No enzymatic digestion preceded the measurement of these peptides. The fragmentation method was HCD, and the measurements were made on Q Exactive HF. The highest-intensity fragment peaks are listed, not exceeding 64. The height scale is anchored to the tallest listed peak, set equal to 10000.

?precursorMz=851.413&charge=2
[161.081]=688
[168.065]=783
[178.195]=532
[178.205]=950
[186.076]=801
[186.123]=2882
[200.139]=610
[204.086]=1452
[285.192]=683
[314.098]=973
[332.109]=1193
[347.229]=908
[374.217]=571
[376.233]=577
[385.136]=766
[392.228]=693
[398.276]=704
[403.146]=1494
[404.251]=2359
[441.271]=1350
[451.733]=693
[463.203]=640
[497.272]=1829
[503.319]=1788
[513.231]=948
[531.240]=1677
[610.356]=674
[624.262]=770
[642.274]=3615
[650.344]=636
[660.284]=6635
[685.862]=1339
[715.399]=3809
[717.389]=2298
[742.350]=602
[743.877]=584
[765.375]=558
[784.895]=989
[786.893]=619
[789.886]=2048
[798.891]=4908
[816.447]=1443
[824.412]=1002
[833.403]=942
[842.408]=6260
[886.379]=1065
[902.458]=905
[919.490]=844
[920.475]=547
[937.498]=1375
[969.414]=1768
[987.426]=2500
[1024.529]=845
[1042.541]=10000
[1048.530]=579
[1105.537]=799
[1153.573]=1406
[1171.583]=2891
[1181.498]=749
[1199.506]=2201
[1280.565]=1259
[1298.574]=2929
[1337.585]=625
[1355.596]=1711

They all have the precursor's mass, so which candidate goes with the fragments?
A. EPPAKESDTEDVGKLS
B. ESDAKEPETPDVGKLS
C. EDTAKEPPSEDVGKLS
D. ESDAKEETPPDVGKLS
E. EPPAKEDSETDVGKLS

The peptide is ESDAKEPETPDVGKLS (B).

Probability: 99%
Peak identities:
| m/z | ion |
|---|---|
| 1042.541 | y10 |
| 660.284 | b6 |
| 842.408 | precursor-H2O++ |
| 798.891 | b15++ |
| 715.399 | y7 |
| 642.274 | b6-H2O |
| 1298.574 | b12 |
| 1171.583 | y11 |
| 186.123 | internal GK |
| 987.426 | b9 |
| 404.251 | y4 |
| 1199.506 | b11 |
| 789.886 | b15-H2O++ |
| 497.272 | internal PDVGK |
| 503.319 | y5 |
| 969.414 | b9-H2O |
| 1355.596 | b13 |
| 531.240 | b5 |
| 403.146 | b4 |
| 816.447 | y8 |
| 1153.573 | y11-H2O |
| 685.862 | y13++ |
| 1280.565 | b12-H2O |
| 332.109 | b3 |
| 886.379 | b8 |
| 314.098 | b3-H2O |
| 513.231 | b5-H2O |
| 347.229 | y3 |
| 1024.529 | y10-H2O |
| 385.136 | b4-H2O |
| 1181.498 | b11-H2O |
| 398.276 | internal VGKL |
| 285.192 | internal VGK |
| 610.356 | internal PDVGKL |
| 650.344 | y12++ |
| 1337.585 | b13-H2O |
| 786.893 | y15++ |
| 200.139 | internal AK |
| 742.350 | b14++ |